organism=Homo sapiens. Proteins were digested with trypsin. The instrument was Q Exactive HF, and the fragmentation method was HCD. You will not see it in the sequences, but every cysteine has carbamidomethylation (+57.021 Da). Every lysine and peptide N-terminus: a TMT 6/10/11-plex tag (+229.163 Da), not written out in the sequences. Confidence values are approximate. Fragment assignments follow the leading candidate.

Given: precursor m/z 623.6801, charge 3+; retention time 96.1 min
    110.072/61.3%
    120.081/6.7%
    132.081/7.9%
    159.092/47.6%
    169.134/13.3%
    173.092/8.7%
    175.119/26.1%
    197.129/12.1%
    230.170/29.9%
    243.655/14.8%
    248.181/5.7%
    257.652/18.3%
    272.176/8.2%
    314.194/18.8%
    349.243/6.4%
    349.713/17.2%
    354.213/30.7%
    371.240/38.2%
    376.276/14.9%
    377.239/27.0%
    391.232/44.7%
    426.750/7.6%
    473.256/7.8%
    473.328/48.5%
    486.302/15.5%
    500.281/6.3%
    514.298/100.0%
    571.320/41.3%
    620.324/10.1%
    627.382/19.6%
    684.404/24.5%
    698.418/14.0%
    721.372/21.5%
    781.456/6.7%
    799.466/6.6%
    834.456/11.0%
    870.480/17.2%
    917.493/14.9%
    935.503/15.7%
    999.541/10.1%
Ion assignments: 514.298 -> b2, 110.072 -> Imm-H, 159.092 -> Imm-W, 391.232 -> b5-H2O²⁺, 571.320 -> y5, 371.240 -> y3, 354.213 -> y3-NH3, 230.170 -> intact tag, 377.239 -> b1, 175.119 -> y1, 684.404 -> y6, 627.382 -> b3, 314.194 -> b3²⁺, 257.652 -> b2²⁺, 870.480 -> y7, 349.713 -> b4²⁺, 486.302 -> a2, 698.418 -> b4, 169.134 -> int. PV-CO, 197.129 -> int. PV, 999.541 -> b7, 173.092 -> int. AT, 426.750 -> b6-H2O²⁺, 120.081 -> Imm-F, 781.456 -> b5-H2O, 799.466 -> b5, 349.243 -> a1, 500.281 -> y4
What it could be:
  FHLATAEWIAEPVR [0.99]
PTMs: only the fixed ones
Bonds covered: 11 of 13
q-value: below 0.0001
Looks chimeric with: NEFTITHVLIPK, 3+, precursor 624.05. Ions: 376.276 -> y1, 473.256 -> b2, 473.328 -> y2, 620.324 -> b3, 721.372 -> b4, 834.456 -> b5, 935.503 -> b6